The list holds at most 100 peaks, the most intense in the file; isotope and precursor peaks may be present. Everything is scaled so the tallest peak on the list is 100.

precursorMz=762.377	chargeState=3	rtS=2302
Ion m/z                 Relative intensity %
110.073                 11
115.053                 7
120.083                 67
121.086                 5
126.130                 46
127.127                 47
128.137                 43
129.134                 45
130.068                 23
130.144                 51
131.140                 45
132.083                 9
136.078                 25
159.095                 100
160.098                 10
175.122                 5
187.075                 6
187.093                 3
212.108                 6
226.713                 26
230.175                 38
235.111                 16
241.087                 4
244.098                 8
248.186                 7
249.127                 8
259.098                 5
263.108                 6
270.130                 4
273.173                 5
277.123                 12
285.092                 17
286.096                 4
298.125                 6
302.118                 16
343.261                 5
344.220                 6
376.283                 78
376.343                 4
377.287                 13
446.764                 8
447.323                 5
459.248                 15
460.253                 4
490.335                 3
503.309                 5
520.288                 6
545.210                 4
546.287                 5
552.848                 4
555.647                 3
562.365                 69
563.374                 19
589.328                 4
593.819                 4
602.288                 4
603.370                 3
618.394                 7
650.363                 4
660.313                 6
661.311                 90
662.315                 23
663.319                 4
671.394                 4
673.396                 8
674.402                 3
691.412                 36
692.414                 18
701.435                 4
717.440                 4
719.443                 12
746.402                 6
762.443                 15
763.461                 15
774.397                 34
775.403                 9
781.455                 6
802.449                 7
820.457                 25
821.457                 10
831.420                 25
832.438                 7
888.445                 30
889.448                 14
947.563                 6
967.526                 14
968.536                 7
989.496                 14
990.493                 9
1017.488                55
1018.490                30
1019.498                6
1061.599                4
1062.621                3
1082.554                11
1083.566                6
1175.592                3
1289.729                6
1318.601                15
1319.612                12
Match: [TMT6plex]-NDSDIGGEWDFEEWK[TMT6plex], 99%
Modified residues: a TMT 6/10/11-plex tag on the N-terminus and a TMT 6/10/11-plex tag on K15 | Molecular formula: C97[13C]8H147N21[15N]2O34 | Share of listed intensity explained: 81% | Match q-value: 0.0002 | From protein: Putative gamma-glutamylcyclotransferase (AXX17_At5g37160, A0A178U7K5) | Position in protein: 114-128 | Species: Arabidopsis thaliana
Peak labels: 376.283 y1 | 562.365 y2 | 691.412 y3 | 820.457 y4 | 967.526 y5 | 1082.554 y6 | 344.220 b1 | 459.248 b2 | 546.287 b3 | 661.311 b4 | 774.397 b5 | 831.420 b6 | 888.445 b7 | 1017.488 b8 | 1318.601 b10 | 273.173 y2-NH3++ | 673.396 y3-H2O | 802.449 y4-H2O | 746.402 a5 | 989.496 a8 | 115.053 GG internal | 187.075 GE internal | 235.111 DF-CO internal | 241.087 EE-H2O internal | 244.098 GGE internal | 249.127 FE-CO internal | 259.098 EE internal | 263.108 DF internal | 277.123 FE internal | 302.118 WD internal | 120.083 imm(F) | 159.095 imm(W) | 230.175 intact tag | 126.130 tag reporter | 127.127 tag reporter | 128.137 tag reporter | 129.134 tag reporter | 130.144 tag reporter | 131.140 tag reporter | 121.086 imm(F) M+1 | 160.098 imm(W) M+1 | 377.287 y1 M+1 | 460.253 b2 M+1 | 563.374 y2 M+1 | 662.315 b4 M+1 | 663.319 b4 M+2 | 674.402 y3-H2O M+1 | 692.414 y3 M+1 | 775.403 b5 M+1 | 821.457 y4 M+1 | 889.448 b7 M+1 | 968.536 y5 M+1 | 990.493 a8 M+1 | 1018.490 b8 M+1 | 1019.498 b8 M+2 | 1083.566 y6 M+1 | 1319.612 b10 M+1

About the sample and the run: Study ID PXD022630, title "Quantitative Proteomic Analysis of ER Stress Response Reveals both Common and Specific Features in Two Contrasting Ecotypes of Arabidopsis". The sample comes from Arabidopsis thaliana. The study compares the proteome response to endoplasmic reticulum stress, induced by tunicamycin, in seedlings of two Arabidopsis ecotypes (Col and Ler) differing in stress sensitivity, with a bzip28 bzip60 double mutant in the Col background as a further control. Untreated and treated seedlings were analysed in three biological replicates using TMT isobaric labelling, so each run holds a mix of conditions. Protease: trypsin. Instrument: Q Exactive, HCD.